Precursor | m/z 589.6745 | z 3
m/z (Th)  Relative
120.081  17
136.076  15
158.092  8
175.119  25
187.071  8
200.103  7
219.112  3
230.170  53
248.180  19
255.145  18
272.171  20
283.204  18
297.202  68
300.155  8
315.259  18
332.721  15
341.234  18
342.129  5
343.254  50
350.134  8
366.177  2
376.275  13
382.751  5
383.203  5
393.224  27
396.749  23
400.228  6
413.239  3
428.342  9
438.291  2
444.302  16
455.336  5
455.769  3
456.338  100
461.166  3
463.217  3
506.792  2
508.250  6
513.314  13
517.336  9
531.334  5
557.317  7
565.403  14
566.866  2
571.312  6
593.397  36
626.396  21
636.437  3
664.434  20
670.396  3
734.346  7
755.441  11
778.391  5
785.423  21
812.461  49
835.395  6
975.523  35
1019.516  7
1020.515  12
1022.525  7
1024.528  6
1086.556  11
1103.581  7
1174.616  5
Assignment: (+229.16)-LLHAQYGELIQPR
Match probability: 99%
Not ruled out: none
Monoisotopic mass: 1766.0042 Da
Precursor error: -1.4 ppm
Intensity explained: 73%
Bond coverage: 12 of 12
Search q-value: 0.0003
Source protein: Serine/threonine-protein kinase SMG1 (SMG1, Q96Q15)
Protein positions: 2932-2944
Protein's organism: Homo sapiens
Measured neutral mass: 1766.002 Da
Stretches of unproven order: none
Annotated peaks:
ion	m/z
b2	456.34
b3^2	297.20
cleaved tag	230.17
b1	343.25
y7	812.46
b3	593.40
y8	975.52
y1	175.12
b5^2	396.75
y5	626.40
y2	272.17
b4	664.43
a1	315.26
y2-17	255.15
b4^2	332.72
imm Y	136.08
a3	565.40
y4	513.31
y6	755.44
y9-17	1086.56
a2	428.34
y1-17	158.09
int. YGE	350.13
int. GE	187.07
int. GEL	300.16
y9	1103.58
int. AQ	200.10
y3	400.23
b8^2	571.31
y3-17	383.20
y10	1174.62
a4	636.44
int. GELI	413.24
int. YGEL	463.22
b7^2	506.79

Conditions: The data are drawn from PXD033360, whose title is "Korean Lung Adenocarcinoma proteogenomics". Organism: Homo sapiens. Conditions of this sample: material: lung tissue; clinical group: never-smoker lung adenocarcinoma without EGFR or ALK alteration; extract: tryptic peptides, high-pH reversed-phase fraction, global proteome; fraction: 14. Proteins were proteolysed with trypsin. Tandem mass spectra were obtained on Q Exactive by means of HCD fragmentation.